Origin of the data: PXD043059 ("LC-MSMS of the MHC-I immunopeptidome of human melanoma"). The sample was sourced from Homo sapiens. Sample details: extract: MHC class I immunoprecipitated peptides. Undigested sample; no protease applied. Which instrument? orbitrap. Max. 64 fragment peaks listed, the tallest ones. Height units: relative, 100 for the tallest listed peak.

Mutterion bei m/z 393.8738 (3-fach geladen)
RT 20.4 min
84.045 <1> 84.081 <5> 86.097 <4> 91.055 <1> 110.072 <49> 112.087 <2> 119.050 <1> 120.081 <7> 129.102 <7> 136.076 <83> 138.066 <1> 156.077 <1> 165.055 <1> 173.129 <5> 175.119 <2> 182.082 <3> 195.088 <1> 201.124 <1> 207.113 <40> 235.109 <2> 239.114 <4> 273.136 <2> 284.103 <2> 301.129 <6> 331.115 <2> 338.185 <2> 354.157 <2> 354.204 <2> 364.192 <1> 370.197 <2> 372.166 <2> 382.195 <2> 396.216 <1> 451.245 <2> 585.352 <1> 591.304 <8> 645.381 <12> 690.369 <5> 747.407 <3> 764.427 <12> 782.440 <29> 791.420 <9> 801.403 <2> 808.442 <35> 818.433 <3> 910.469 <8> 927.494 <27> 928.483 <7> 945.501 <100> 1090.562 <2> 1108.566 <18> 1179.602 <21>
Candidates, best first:
1. AYHTVNRRY (0.99)
Modified residues: none
Formula: C52H78N18O14
Theoretical neutral mass: 1178.5945 Da
Mass error: +4.3 ppm
Intensity explained: 79%
Backbone bonds with an ion: 6 of 8
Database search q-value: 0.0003
Source protein: Sorting nexin-19 (SNX19, Q92543)
Protein positions: 575-583
Peak identities:
y1 +Y 182.08
y2 +R 338.19
y5^2+ +VNR 354.20
y6 +T 808.44
y7 +H 945.50
y8 +Y 1108.57
b2 +AY 235.11
b3 +H 372.17
y4-NH3 591.30
y5-NH3 690.37
y6-NH3 791.42
y6-NH3^2+ 396.22
y7-H2O 927.49
y7-NH3 928.48
y8-H2O 1090.56
b3-H2O 354.16
a2 207.11
p 1179.60
int TV-CO 173.13
int TV 201.12
int HT 239.11
int YH-CO 273.14
int YH 301.13
imm. H 110.07
imm. R-NH3 112.09
imm. Y 136.08